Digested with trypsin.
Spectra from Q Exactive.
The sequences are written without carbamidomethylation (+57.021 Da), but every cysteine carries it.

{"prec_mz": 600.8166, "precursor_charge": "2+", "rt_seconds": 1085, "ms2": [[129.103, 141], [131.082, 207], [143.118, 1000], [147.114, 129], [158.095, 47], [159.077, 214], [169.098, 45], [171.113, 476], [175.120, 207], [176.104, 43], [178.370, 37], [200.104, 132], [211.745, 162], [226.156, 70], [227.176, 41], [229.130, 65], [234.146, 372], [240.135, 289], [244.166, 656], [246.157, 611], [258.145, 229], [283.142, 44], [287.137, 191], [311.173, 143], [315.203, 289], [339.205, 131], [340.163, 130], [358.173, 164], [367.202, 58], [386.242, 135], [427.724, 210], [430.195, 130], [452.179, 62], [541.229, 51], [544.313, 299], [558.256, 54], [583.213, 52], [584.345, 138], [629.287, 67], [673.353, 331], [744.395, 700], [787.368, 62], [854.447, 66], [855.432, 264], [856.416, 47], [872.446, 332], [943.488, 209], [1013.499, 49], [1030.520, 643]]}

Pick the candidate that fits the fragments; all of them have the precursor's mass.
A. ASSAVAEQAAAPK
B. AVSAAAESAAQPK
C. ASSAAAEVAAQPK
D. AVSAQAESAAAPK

Candidate D, AVSAQAESAAAPK. b and y ions that find a matching peak: 5 for A, 7 for B, 3 for C and 12 for D.

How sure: 0.99
Peak labels:
129.103  y(1)-H2O
131.082  internal-SA-CO
143.118  a(2)
147.114  y(1)
159.077  internal-SA
169.098  internal-AP
171.113  b(2)
200.104  internal-AQ
226.156  y(2)-H2O
240.135  b(3)-H2O
244.166  y(2)
258.145  b(3)
287.137  internal-SAQ
311.173  b(4)-H2O
315.203  y(3)
358.173  internal-SAQA
386.242  y(4)
427.724  y(9)-H2O(2+)
544.313  y(6)
673.353  y(7)
744.395  y(8)
854.447  y(9)-H2O
855.432  y(9)-NH3
872.446  y(9)
943.488  y(10)
1013.499  y(11)-NH3
1030.520  y(11)